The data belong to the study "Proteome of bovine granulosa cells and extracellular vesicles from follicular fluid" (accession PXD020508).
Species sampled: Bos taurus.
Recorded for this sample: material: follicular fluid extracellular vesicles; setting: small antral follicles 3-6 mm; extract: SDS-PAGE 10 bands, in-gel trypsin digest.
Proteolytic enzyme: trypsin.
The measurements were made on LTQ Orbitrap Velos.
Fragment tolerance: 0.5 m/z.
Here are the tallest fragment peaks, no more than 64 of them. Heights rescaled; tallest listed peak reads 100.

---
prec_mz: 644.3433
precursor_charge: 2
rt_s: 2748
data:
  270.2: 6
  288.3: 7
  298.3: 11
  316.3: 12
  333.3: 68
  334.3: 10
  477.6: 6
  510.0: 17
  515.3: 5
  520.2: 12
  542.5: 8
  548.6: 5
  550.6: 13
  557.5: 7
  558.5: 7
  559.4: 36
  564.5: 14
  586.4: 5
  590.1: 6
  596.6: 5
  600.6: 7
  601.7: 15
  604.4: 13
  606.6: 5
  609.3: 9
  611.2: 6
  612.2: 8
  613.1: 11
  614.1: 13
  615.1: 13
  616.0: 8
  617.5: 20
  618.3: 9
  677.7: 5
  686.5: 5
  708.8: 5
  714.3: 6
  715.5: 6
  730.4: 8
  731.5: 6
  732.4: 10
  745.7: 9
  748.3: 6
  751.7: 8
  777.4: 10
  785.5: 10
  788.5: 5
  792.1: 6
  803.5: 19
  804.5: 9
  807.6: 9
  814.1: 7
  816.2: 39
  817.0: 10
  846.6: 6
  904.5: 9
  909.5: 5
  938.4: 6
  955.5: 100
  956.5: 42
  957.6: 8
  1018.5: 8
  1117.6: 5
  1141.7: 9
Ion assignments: 333.3 -> y2 +WK | 604.4 -> y4 +RD | 732.4 -> y5 +Q | 803.5 -> y6 +A | 904.5 -> y7 +T | 1018.5 -> y8 +N | 510.0 -> y8²⁺ | 1117.6 -> y9 +V | 559.4 -> y9²⁺ | 270.2 -> b3 +GIV | 955.5 -> b9 | 1141.7 -> b10 +W | 316.3 -> y2-NH3 | 586.4 -> y4-H2O | 785.5 -> y6-H2O | 938.4 -> b9-NH3 | 804.5 -> y6 iso1 | 956.5 -> b9 iso1
Peptide: GIVNTAQRDWK - very strong, 99%
Modifications: none | Molecular formula: C56H90N18O17 | Monoisotopic mass: 1286.6731 Da | Error: -0.8 ppm | Matched intensity: 48% | Backbone bonds with an ion: 8 of 10 | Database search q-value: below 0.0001 | Protein: Prostaglandin F2 receptor negative regulator (PTGFRN, F1MT41) | Protein's organism: Bos taurus